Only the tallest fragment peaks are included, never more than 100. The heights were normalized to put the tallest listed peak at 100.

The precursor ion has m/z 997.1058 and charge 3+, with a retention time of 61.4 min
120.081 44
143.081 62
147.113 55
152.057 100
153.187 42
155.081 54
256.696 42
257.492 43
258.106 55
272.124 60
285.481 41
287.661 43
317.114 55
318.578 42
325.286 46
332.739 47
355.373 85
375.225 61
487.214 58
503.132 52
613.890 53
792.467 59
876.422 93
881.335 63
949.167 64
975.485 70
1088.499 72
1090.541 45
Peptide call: no reliable match

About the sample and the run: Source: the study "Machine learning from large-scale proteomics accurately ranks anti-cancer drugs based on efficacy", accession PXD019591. Derived from Homo sapiens. Experimental condition: material: cancer cell line. The proteins underwent trypsin digestion. Mass spectrometer used: Q Exactive Plus.